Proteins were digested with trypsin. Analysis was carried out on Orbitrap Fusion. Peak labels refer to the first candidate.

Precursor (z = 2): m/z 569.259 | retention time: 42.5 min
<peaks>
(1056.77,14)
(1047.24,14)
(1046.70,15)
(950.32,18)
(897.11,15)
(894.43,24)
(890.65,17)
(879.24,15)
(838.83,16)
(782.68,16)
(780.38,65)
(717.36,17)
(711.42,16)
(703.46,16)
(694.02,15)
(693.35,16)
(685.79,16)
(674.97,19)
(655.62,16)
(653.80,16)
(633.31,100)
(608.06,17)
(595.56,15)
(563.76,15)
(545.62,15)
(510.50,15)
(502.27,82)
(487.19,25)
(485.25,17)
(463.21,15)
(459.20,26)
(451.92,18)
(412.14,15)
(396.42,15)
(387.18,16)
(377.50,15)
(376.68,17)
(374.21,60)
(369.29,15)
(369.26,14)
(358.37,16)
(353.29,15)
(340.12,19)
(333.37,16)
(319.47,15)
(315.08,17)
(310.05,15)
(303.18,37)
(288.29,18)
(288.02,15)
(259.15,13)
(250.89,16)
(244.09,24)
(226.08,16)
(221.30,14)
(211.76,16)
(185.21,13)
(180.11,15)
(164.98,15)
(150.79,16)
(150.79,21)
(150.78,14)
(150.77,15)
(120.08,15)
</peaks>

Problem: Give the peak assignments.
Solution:
303.18 y3+
374.21 y4+
502.27 y5+
633.31 y6+
780.38 y7+
894.43 y8+
244.09 b2+
485.25 y5-NH3+
226.08 b2-H2O+
340.12 b3-H2O+
487.19 b4-H2O+
120.08 immonium F

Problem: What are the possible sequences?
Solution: ENNFMQAGAR
Estimated probability: 0.99

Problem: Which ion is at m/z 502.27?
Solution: The ion y5+ accounts for m/z 502.27: the last 5 residues (QAGAR), charge 1+.